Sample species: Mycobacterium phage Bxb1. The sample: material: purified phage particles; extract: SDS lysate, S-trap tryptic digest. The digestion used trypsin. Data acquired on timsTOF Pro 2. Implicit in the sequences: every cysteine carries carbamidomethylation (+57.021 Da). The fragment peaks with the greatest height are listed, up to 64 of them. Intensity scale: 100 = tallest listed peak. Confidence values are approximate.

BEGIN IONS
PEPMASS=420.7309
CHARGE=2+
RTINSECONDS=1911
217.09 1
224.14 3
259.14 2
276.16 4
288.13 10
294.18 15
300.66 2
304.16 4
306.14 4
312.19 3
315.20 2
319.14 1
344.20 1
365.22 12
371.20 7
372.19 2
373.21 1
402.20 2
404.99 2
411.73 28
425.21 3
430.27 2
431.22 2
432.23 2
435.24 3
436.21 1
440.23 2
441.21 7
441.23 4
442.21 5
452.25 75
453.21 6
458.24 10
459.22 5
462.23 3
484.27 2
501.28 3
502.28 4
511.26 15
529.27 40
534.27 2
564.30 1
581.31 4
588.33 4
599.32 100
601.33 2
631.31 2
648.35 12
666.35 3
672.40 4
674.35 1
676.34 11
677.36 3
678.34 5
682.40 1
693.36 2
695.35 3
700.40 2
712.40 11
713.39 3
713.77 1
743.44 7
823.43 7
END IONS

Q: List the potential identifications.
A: QIFSAFK
Confidence: almost certain, 99%

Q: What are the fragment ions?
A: {"224.14": "b2-H2O", "288.13": "internal FSA-H2O", "294.18": "y2", "306.14": "internal FSA", "365.22": "y3", "371.20": "b3-H2O", "372.19": "b3-NH3", "411.73": "precursor-H2O^2", "452.25": "y4", "453.21": "internal FSAF", "458.24": "b4-H2O", "459.22": "b4-NH3", "529.27": "b5-H2O", "581.31": "y5-H2O", "599.32": "y5", "676.34": "b6-H2O", "712.40": "y6"}

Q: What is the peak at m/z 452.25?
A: m/z 452.25 represents y4, namely the last 4 residues (SAFK), charge 1+.

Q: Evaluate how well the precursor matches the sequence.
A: -8.2 ppm, based on a calculated m/z of 420.7343.

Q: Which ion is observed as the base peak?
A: m/z 599.32 is labelled y5, which refers to the last 5 residues (FSAFK), charge 1+.